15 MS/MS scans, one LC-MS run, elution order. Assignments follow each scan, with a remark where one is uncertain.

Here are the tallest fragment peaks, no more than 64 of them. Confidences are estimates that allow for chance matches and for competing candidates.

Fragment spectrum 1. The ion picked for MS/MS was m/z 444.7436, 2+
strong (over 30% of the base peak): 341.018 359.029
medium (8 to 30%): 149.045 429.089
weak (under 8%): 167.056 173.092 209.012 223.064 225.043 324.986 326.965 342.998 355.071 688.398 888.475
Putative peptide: AEDAGGKKL, 0.60 / another sequence or form, 0.40
What each peak is: {"y7": 688.398, "a2": 173.092, "prec": 888.475}

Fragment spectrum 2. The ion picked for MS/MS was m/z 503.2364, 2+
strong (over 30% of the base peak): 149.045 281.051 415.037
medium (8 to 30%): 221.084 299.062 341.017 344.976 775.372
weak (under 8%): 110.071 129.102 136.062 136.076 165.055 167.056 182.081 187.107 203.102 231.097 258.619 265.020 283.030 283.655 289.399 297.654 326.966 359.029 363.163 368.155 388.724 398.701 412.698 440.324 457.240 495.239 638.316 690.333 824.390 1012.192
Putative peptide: TEHGGKDVY, 0.90
Modifications: none
Calculated monoisotopic mass: 1004.4563 Da
Intensity explained: 11%
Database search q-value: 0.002
Protein's organism: Homo sapiens
What each peak is: {"y1": 182.081, "y6": 638.316, "y7": 775.372, "b2": 231.097, "b3": 368.155, "b7(2+)": 363.163, "b8": 824.390, "b8(2+)": 412.698, "a2": 203.102, "imm. H": 110.071, "imm. Y": 136.076}

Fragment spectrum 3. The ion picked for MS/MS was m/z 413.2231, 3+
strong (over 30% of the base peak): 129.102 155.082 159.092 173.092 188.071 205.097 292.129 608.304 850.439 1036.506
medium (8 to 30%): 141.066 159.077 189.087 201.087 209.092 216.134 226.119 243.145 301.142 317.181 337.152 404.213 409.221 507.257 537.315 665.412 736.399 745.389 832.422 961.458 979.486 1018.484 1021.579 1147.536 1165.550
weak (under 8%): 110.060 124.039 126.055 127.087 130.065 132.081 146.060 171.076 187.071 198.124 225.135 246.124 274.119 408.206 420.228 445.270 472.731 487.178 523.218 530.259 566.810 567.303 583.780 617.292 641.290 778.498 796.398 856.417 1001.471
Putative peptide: SENELKKAYR, 0.90
Modifications: none
Calculated monoisotopic mass: 1236.6463 Da
Intensity explained: 8%
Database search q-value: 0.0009
Protein's organism: Homo sapiens
What each peak is: {"y3": 409.221, "y4": 537.315, "y5": 665.412, "y6": 778.498, "y8": 1021.579, "y7-18(2+)": 445.270, "y9-18(2+)": 566.810, "y9-17(2+)": 567.303, "a2": 189.087}
Likely co-fragmented peptide: AEGENKTSKSW (3+, m/z 412.87): b2 201.087, y1 205.097, y2 292.129, y3 420.228, y4 507.257, y5 608.304, y6 736.399, y7 850.439, y8 979.486, y9 1036.506, y10 1165.550

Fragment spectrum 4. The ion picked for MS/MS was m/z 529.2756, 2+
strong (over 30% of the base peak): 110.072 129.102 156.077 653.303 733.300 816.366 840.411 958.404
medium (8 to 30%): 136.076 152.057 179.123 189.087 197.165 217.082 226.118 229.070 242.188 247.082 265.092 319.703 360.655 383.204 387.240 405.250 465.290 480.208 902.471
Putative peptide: KLYPNASQH, 0.90
Modifications: none
Calculated monoisotopic mass: 1056.5352 Da
Intensity explained: 46%
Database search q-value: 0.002
Protein's organism: Homo sapiens
What each peak is: {"y1": 156.077, "y6": 653.303, "y7": 816.366, "b2": 242.188, "b3": 405.250, "b8": 902.471, "b3-18": 387.240, "imm. H": 110.072, "imm. Y": 136.076}

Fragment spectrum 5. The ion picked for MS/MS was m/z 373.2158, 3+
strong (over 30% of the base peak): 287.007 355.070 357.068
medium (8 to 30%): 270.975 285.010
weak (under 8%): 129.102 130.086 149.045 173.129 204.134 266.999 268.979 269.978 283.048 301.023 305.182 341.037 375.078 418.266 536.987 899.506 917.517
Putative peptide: SLRQGGTLTGK, 0.90
Modifications: none
Calculated monoisotopic mass: 1116.6251 Da
Intensity explained: 6%
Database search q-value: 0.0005
Protein's organism: Homo sapiens
What each peak is: {"y2": 204.134, "y3": 305.182, "y4": 418.266, "y9": 917.517, "y1-18": 129.102, "y1-17": 130.086, "y9-18": 899.506, "a2": 173.129}

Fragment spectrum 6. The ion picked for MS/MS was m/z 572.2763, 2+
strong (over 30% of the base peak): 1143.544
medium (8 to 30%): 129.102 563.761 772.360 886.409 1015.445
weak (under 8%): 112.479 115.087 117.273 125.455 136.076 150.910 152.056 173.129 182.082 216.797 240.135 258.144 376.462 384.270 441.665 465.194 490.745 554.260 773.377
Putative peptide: KENPRYSSY, 0.99
Modifications: none
Calculated monoisotopic mass: 1142.5356 Da
Intensity explained: 82%
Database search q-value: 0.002
Protein's organism: Homo sapiens
What each peak is: {"y1": 182.082, "y6": 772.360, "y7": 886.409, "y8": 1015.445, "b2": 258.144, "b2-18": 240.135, "prec-17(2+)": 563.761, "prec": 1143.544, "imm. Y": 136.076}

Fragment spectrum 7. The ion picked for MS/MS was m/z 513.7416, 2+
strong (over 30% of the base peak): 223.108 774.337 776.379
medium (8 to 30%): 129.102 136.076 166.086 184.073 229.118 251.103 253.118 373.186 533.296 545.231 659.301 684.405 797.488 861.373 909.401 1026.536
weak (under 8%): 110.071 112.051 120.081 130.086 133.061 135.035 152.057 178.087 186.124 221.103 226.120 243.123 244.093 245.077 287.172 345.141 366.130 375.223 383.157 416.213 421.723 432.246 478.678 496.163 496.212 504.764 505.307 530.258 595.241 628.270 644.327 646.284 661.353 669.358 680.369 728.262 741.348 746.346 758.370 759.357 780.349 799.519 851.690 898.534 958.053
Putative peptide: SYDQTGKEV, 0.99
Modifications: none
Calculated monoisotopic mass: 1025.4666 Da
Intensity explained: 47%
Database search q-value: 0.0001
Protein's organism: Homo sapiens
What each peak is: {"y3": 375.223, "y4": 432.246, "y5": 533.296, "y6": 661.353, "y7": 776.379, "b2": 251.103, "b3": 366.130, "b5": 595.241, "b7": 780.349, "b8": 909.401, "y2-18": 229.118, "y6-17": 644.327, "y7-18": 758.370, "y7-17": 759.357, "a2": 223.108, "internal-GK": 186.124, "internal-DQ": 244.093, "internal-TGK": 287.172, "internal-DQT": 345.141, "internal-TGKE": 416.213, "imm. Y": 136.076}

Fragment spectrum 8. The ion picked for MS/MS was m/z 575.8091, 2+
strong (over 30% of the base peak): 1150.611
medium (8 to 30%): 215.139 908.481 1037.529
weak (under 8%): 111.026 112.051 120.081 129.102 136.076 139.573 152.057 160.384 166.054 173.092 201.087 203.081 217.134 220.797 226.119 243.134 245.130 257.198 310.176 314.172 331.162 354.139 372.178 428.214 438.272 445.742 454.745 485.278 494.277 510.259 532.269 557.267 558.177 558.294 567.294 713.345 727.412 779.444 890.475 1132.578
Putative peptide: LEENQVKKY, 0.99
Modifications: none
Calculated monoisotopic mass: 1149.6030 Da
Intensity explained: 74%
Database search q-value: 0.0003
Protein's organism: Homo sapiens
What each peak is: {"y2": 310.176, "y3": 438.272, "y6": 779.444, "y7": 908.481, "y7(2+)": 454.745, "y8": 1037.529, "b2": 243.134, "b3": 372.178, "b6": 713.345, "b8(2+)": 485.278, "y7-18": 890.475, "y7-18(2+)": 445.742, "y8-18(2+)": 510.259, "a2": 215.139, "prec-17(2+)": 567.294, "prec": 1150.611, "imm. Y": 136.076}

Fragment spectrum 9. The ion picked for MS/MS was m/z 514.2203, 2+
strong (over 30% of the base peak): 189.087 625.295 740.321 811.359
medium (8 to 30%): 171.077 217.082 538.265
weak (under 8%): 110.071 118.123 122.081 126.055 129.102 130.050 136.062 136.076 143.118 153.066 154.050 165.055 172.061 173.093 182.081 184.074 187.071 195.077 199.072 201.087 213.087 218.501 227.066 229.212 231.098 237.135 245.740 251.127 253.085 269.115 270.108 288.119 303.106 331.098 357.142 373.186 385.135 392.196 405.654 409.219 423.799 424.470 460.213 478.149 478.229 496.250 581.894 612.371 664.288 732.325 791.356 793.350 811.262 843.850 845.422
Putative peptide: SEADSESRF, 0.99
Modifications: none
Calculated monoisotopic mass: 1026.4254 Da
Intensity explained: 70%
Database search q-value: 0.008
Protein's organism: Homo sapiens
What each peak is: {"y3": 409.219, "y4": 538.265, "y5": 625.295, "y6": 740.321, "y7": 811.359, "b2": 217.082, "b3": 288.119, "y3-17": 392.196, "y7-18": 793.350, "b2-18": 199.072, "b3-18": 270.108, "b4-18": 385.135, "a2": 189.087, "internal-EA-28": 173.093, "internal-AD": 187.071, "internal-EA": 201.087, "internal-ESR": 373.186, "internal-SESR": 460.213}

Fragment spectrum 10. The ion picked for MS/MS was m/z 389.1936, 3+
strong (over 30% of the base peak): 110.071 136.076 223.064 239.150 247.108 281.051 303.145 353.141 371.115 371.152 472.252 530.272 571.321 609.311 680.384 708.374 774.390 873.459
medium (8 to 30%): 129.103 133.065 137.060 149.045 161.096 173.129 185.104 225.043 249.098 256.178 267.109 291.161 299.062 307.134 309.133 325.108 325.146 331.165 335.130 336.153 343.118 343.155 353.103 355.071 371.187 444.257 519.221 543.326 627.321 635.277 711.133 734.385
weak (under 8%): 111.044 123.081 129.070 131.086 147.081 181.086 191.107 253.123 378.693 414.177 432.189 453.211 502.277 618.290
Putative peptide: EYVRVSEHF, 0.99
Modifications: none
Calculated monoisotopic mass: 1164.5564 Da
Intensity explained: 34%
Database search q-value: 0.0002
Protein's organism: Homo sapiens
What each peak is: {"y2": 303.145, "y3": 432.189, "y4": 519.221, "y5": 618.290, "y6": 774.390, "y7": 873.459, "b6": 734.385, "y3-18": 414.177, "y6-18(2+)": 378.693, "b4-18": 530.272, "internal-VSEH": 453.211, "internal-RVSE": 472.252, "imm. H": 110.071, "imm. Y": 136.076}

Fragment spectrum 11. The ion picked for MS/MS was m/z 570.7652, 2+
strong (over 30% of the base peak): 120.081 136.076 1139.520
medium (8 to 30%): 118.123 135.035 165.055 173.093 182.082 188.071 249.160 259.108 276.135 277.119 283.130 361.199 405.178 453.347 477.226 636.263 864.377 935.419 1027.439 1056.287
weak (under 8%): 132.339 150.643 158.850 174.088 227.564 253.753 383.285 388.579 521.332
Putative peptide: IYDLHESTY, 0.99
Modifications: none
Calculated monoisotopic mass: 1139.5135 Da
Intensity explained: 26%
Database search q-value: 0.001
Protein's organism: Homo sapiens
What each peak is: {"y1": 182.082, "y2": 283.130, "y5": 636.263, "y7": 864.377, "y8": 1027.439, "a2": 249.160, "imm. Y": 136.076}

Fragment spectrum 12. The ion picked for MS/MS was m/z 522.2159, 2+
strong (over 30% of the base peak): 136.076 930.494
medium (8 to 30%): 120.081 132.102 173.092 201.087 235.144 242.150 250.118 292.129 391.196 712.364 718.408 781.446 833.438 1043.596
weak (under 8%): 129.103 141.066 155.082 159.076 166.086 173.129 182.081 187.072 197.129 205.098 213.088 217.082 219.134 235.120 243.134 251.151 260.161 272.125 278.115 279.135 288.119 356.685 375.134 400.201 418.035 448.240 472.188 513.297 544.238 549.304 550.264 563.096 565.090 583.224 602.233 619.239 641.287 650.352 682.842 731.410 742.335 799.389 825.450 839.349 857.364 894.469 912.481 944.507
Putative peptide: GEDTPHVCW, 0.90
Modifications: none
Calculated monoisotopic mass: 1042.4178 Da
Intensity explained: 6%
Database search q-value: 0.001
Protein's organism: Homo sapiens
What each peak is: {"y1": 205.098, "y4": 544.238, "y5": 641.287, "y6": 742.335, "y7": 857.364, "b2": 187.072, "a2": 159.076}

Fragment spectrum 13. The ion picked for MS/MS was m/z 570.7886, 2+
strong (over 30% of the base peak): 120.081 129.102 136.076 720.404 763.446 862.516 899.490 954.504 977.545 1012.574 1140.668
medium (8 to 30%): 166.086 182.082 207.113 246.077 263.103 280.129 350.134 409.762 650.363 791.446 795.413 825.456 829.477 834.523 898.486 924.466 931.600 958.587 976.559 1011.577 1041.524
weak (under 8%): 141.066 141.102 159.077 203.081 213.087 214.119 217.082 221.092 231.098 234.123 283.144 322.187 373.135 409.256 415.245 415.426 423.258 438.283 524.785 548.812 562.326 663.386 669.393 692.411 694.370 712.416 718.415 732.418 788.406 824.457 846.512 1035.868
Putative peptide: GEYAGEVLRF, 0.99
Modifications: none
Calculated monoisotopic mass: 1139.5611 Da
Intensity explained: 22%
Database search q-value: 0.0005
Protein's organism: Homo sapiens
What each peak is: {"y1": 166.086, "y2": 322.187, "y5": 663.386, "y6": 720.404, "y7": 791.446, "y8": 954.504, "b3": 350.134, "a2": 159.077, "imm. F": 120.081, "imm. Y": 136.076}

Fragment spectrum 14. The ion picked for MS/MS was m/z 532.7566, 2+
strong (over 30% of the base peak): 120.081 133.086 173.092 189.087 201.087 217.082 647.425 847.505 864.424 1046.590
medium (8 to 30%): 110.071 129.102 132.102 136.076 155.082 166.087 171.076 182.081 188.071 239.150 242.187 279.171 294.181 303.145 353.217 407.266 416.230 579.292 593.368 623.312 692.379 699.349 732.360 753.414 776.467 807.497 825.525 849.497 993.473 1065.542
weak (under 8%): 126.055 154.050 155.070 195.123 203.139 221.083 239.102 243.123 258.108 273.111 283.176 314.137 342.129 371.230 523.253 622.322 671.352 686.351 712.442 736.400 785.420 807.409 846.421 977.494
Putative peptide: AEGDLYLHF, 0.99
Modifications: none
Calculated monoisotopic mass: 1063.4975 Da
Intensity explained: 33%
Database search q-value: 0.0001
Protein's organism: Homo sapiens
What each peak is: {"y1": 166.087, "y2": 303.145, "y3": 416.230, "y4": 579.292, "y5": 692.379, "y6": 807.409, "y7": 864.424, "y8": 993.473, "b2": 201.087, "b3": 258.108, "y7-18": 846.421, "a2": 173.092, "imm. H": 110.071, "imm. F": 120.081, "imm. Y": 136.076}

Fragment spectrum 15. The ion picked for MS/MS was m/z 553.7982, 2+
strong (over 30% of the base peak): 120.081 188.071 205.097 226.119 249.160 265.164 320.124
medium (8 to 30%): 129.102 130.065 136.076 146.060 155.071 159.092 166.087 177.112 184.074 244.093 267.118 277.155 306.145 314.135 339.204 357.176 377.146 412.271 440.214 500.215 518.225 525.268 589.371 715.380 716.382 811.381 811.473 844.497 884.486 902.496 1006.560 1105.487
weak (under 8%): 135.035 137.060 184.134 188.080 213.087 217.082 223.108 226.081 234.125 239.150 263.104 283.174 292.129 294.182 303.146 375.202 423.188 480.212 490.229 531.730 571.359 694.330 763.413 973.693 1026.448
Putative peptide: KFLSLPDTW, 0.90
Modifications: none
Calculated monoisotopic mass: 1105.5808 Da
Intensity explained: 22%
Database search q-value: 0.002
Protein's organism: Homo sapiens
What each peak is: {"y1": 205.097, "y2": 306.145, "y4": 518.225, "b5": 589.371, "b8": 902.496, "y4-18": 500.215, "b5-18": 571.359, "b8-18": 884.486, "internal-PDT": 314.135, "imm. F": 120.081, "imm. W": 159.092}

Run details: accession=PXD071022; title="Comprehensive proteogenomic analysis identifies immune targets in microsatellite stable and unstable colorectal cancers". The analysed material came from Homo sapiens. Sample conditions: material: primary tumor tissue (sigmoid colon); clinical group: colon adenocarcinoma; extract: HLA class I peptides (W6/32 immunoprecipitation). Was there a digestion step? No, the peptides were measured without protease treatment. Instrument | Orbitrap Ascend.